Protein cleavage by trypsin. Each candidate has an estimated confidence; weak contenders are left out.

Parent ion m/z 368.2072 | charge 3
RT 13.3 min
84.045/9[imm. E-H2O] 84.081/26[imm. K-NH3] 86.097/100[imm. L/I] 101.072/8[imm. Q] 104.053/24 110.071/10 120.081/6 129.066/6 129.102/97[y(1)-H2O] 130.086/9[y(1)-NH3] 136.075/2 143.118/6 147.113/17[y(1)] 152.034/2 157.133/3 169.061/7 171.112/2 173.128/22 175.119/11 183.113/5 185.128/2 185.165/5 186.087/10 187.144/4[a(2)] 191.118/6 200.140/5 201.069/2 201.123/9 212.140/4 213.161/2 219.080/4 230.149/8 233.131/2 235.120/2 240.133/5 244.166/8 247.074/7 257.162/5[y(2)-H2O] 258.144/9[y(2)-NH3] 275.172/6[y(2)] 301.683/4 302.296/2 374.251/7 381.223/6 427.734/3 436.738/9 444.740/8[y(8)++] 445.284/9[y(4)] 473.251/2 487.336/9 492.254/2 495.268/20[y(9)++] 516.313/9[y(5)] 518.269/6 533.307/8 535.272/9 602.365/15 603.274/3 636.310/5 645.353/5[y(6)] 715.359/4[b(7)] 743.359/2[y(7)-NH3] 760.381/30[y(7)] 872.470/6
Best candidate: ITKDEAGLQK (99%)
Formula: C47H83N13O17; Monoisotopic mass: 1101.6030 Da; Intensity explained: 57%; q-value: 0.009; Precursor neutral mass: 1101.600 Da; Residues whose order the peaks leave open: none